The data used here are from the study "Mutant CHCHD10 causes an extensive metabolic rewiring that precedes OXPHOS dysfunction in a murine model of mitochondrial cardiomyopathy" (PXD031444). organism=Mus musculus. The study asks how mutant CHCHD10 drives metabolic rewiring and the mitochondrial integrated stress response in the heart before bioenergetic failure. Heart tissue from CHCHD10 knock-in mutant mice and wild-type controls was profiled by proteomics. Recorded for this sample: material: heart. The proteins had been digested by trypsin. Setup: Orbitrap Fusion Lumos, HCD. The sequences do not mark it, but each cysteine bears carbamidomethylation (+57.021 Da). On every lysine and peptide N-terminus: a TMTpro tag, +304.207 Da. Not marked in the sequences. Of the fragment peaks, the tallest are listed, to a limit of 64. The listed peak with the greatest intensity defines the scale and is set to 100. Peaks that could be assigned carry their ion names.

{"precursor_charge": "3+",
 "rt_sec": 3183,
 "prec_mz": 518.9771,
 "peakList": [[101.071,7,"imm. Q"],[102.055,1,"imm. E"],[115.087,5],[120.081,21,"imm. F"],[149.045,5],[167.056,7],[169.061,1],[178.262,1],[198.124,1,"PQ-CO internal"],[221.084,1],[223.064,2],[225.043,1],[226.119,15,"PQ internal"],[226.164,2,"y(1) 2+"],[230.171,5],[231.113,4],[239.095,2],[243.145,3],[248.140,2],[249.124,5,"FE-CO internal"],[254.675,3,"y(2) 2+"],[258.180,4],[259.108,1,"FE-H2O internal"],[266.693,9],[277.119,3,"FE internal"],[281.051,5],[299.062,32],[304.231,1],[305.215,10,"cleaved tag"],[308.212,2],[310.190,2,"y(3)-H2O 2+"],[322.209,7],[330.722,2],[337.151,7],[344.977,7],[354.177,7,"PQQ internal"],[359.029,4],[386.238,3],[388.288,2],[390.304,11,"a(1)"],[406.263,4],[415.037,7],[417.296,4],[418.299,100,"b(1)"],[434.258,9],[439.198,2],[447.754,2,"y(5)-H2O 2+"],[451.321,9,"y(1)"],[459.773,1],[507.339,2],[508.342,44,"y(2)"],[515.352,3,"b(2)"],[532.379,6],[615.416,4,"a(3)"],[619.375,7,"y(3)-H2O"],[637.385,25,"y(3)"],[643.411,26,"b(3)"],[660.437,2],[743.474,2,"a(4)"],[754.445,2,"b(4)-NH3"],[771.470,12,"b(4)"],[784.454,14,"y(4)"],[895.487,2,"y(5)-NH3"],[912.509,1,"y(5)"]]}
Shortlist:
1. LPQQFEGK: 99%
PTMs: only the fixed ones; Chemical formula: C59[13C]14H117N13[15N]4O19; Calculated mass: 1553.9063 Da; Precursor error: +2.1 ppm; Intensity explained: 68%; Protein match: Laminin subunit alpha-2 (Lama2, Q60675); Location: 1233-1240; Taxon: Mus musculus; Observed mass: 1553.909 Da; Stretches of unproven order: none